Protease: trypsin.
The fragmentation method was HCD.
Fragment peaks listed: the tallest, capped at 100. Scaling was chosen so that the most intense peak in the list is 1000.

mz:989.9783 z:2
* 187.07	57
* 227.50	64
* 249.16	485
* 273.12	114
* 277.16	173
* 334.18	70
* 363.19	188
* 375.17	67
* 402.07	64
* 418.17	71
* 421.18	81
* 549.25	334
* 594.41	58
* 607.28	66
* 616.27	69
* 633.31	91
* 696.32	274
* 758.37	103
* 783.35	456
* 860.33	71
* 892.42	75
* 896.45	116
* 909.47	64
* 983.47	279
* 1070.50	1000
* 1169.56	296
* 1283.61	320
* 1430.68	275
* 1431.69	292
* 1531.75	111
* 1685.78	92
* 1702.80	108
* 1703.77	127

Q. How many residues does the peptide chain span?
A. The peptide has 18 residues.

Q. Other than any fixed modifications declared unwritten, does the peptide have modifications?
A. No modifications to list.

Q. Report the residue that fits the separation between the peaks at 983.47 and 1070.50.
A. The gap is 87.03, which matches serine (S), residue mass 87.03.

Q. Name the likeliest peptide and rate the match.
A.
1) LYGNTFNVSSLSFGETDK	confident, 99%

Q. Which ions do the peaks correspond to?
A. 187.07 = int(GE), 249.16 = a2, 273.12 = int(GNT), 277.16 = b2, 334.18 = b3, 363.19 = y3, 549.25 = y5, 633.31 = y12-H2O^2, 696.32 = y6, 783.35 = y7, 892.42 = b8-NH3, 896.45 = y8, 983.47 = y9, 1070.50 = y10, 1169.56 = y11, 1283.61 = b12, 1430.68 = b13, 1431.69 = b13 isotope, 1531.75 = y14, 1685.78 = y16-NH3, 1702.80 = y16